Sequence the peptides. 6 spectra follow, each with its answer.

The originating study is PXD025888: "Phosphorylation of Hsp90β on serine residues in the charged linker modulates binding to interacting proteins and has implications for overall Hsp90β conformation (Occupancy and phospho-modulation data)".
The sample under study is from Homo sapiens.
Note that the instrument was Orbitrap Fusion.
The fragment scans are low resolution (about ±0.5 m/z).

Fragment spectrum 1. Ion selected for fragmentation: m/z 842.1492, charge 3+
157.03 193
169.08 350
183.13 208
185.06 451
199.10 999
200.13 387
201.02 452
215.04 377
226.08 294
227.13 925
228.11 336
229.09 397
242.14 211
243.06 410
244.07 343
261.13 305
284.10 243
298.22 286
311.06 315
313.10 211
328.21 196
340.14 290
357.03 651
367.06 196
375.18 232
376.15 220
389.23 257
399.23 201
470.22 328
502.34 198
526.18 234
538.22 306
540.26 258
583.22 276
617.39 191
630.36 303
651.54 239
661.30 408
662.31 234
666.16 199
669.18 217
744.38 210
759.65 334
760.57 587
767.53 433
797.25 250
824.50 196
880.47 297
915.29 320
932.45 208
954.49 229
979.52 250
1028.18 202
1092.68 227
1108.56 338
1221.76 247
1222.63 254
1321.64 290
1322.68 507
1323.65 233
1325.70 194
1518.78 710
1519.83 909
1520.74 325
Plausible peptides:
- IIIENLFYPVTLEVLHQIFSK[Label:13C(6)15N(2)] [99%]
Mass error: +1.0 ppm
Source protein: Polypyrimidine tract-binding protein 3 (PTBP3, O95758)
Species: Homo sapiens
Marked peaks: a2 = 199.10, b2 = 227.13, y2 = 242.14, b3 = 340.14, y3 = 389.23, y4 = 502.34, b5 = 583.22, y5 = 630.36, y13²⁺ = 759.65, y6 = 767.53, y7 = 880.47, y15²⁺ = 915.29, y8 = 979.52, y9 = 1108.56, y10 = 1221.76, y11 = 1322.68, y11 iso1 = 1323.65, y13 = 1518.78

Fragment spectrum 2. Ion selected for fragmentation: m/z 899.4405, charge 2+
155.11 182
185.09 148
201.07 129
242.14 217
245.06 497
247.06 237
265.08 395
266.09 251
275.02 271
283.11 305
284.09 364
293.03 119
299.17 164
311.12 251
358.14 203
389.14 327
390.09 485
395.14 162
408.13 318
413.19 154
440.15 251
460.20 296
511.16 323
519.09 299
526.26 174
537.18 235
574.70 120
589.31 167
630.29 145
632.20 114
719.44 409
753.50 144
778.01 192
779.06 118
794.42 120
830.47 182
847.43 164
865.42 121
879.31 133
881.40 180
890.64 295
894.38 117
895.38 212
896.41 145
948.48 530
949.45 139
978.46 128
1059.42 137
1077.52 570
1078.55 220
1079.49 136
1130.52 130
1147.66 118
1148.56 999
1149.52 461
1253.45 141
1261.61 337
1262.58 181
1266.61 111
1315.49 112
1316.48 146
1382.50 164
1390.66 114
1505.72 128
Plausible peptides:
- EYDELAETQGK[Label:13C(6)15N(2)]LEEK[Label:13C(6)15N(2)] [99%]
Mass error: +0.8 ppm
Source protein: Lysine-specific histone demethylase 1A (KDM1A, O60341)
Species: Homo sapiens
Marked peaks: y1 = 155.11, a2 = 265.08, b2-H2O = 275.02, y2 = 284.09, b2 = 293.03, b3-H2O = 390.09, y3-H2O = 395.14, b3 = 408.13, y3 = 413.19, b4-H2O = 519.09, y4 = 526.26, b4 = 537.18, y10²⁺ = 574.70, b5-H2O = 632.20, y6 = 719.44, y13²⁺ = 753.50, y7 = 847.43, precursor-H2O²⁺ = 890.64, y8 = 948.48, y8 iso1 = 949.45, y9 = 1077.52, y9 iso1 = 1078.55, y10-H2O = 1130.52, y10 = 1148.56, y10 iso1 = 1149.52, y11 = 1261.61, y11 iso1 = 1262.58, y12 = 1390.66, y13 = 1505.72

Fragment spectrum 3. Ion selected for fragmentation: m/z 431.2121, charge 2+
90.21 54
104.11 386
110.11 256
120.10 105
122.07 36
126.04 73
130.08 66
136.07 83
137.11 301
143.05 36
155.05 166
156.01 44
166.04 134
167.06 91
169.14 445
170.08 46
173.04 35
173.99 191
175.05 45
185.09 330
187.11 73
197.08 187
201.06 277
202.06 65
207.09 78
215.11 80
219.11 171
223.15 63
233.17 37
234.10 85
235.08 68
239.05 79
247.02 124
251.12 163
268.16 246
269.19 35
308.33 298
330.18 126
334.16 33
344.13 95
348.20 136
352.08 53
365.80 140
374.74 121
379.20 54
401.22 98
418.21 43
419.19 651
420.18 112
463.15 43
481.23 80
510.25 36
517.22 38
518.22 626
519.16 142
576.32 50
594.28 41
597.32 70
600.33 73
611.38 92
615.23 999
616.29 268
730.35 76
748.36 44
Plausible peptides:
- MDPVAYR[Label:13C(6)15N(4)] [99%]
Mass error: +0.8 ppm
Source protein: Glutamine--tRNA ligase (QARS1, P47897)
Species: Homo sapiens
Marked peaks: Y immonium = 136.07, y1 = 185.09, a2 = 219.11, b2 = 247.02, y5²⁺ = 308.33, y2-H2O = 330.18, b3 = 344.13, y2 = 348.20, y6²⁺ = 365.80, y3-H2O = 401.22, y3 = 419.19, y3 iso1 = 420.18, y4 = 518.22, y4 iso1 = 519.16, y5-H2O = 597.32, y5 = 615.23, y5 iso1 = 616.29, y6 = 730.35

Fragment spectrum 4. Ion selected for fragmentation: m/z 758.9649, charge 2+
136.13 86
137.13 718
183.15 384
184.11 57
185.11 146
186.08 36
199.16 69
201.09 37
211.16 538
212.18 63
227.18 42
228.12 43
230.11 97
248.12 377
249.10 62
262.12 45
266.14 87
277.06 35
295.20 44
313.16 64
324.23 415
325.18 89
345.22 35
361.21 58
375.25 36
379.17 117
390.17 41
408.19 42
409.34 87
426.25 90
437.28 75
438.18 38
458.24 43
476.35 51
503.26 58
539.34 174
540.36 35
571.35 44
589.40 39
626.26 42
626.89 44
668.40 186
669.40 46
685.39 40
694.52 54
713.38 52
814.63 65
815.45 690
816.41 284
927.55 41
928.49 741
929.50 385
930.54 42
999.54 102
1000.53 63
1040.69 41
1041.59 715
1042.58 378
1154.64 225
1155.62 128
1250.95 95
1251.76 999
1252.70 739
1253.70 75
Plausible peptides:
- EK[Label:13C(6)15N(2)]PLLIFEILQR[Label:13C(6)15N(4)] [99%]
Mass error: +0.6 ppm
Source protein: RNA polymerase II-associated protein 3 (RPAP3, Q9H6T3)
Species: Homo sapiens
Marked peaks: y1 = 185.11, b2-H2O = 248.12, b2 = 266.14, y2-H2O = 295.20, y2 = 313.16, b3-H2O = 345.22, y3 = 426.25, b4-H2O = 458.24, b4 = 476.35, y4 = 539.34, y4 iso1 = 540.36, b5-H2O = 571.35, b5 = 589.40, y5 = 668.40, y5 iso1 = 669.40, b6-NH3 = 685.39, y11²⁺ = 694.52, y6 = 815.45, y6 iso1 = 816.41, y7 = 928.49, y7 iso1 = 929.50, y8 = 1041.59, y8 iso1 = 1042.58, y9 = 1154.64, y9 iso1 = 1155.62, y10 = 1251.76, y10 iso1 = 1252.70

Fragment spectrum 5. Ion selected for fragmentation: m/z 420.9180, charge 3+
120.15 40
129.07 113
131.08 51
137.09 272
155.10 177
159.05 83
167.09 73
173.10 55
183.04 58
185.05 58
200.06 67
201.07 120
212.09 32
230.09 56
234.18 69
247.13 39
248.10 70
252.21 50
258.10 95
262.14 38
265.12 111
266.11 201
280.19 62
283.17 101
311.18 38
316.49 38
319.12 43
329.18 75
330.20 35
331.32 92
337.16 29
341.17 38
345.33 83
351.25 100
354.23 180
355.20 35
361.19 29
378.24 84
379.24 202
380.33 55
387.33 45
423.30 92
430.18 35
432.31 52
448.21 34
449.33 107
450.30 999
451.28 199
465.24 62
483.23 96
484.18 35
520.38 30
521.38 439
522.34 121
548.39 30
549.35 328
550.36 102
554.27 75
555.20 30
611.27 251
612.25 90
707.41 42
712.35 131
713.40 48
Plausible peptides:
- R[Label:13C(6)15N(4)]IVAVTGAEAQK[Label:13C(6)15N(2)] [99%]
Mass error: +0.4 ppm
Source protein: Alanine--tRNA ligase, cytoplasmic (AARS1, P49588)
Species: Homo sapiens
Marked peaks: y1-H2O = 137.09, y1 = 155.10, a2 = 252.21, b2-H2O = 262.14, y2-H2O = 265.12, y2-NH3 = 266.11, b2 = 280.19, y2 = 283.17, y3-NH3 = 337.16, b7-H2O²⁺ = 345.33, a3 = 351.25, y3 = 354.23, y3 iso1 = 355.20, b3-H2O = 361.19, b3 = 379.24, b3 iso1 = 380.33, b4-H2O = 432.31, b4 = 450.30, b4 iso1 = 451.28, y4-H2O = 465.24, y4 = 483.23, y4 iso1 = 484.18, a5 = 521.38, b5 = 549.35, b5 iso1 = 550.36, y5 = 554.27, y5 iso1 = 555.20, y6 = 611.27, y6 iso1 = 612.25, b7 = 707.41, y7 = 712.35, y7 iso1 = 713.40

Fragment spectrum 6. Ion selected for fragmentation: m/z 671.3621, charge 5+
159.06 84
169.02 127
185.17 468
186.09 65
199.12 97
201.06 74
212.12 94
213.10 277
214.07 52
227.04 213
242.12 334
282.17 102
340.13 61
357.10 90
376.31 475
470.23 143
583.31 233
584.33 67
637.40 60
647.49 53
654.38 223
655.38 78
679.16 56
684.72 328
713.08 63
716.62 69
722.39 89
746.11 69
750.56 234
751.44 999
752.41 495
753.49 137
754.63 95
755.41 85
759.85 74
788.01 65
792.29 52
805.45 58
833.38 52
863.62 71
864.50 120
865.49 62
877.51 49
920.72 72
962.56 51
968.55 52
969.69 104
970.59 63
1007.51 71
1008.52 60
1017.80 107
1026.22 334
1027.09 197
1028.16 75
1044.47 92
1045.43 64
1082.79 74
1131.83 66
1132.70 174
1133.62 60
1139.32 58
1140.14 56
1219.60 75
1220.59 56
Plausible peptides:
- VLLSLEHGLWAPNLHFHSPNPEIPALLDGR[Label:13C(6)15N(4)] [99%]
Mass error: -0.4 ppm
Source protein: Fatty acid synthase (FASN, P49327)
Species: Homo sapiens
Marked peaks: W immonium = 159.06, y1 or a2 = 185.17, b2 = 213.10, y2 = 242.12, y3-NH3 = 340.13, y3 = 357.10, y7²⁺ = 376.31, y4 = 470.23, y5 = 583.31, y5 iso1 = 584.33, y6 = 654.38, b18³⁺ = 684.72, y7 = 751.44, y7 iso1 = 752.41, y8 = 864.50, y8 iso1 = 865.49, b9 = 962.56, b18-H2O²⁺ = 1017.80, b18²⁺ = 1026.22, b11 = 1219.60, b11 iso1 = 1220.59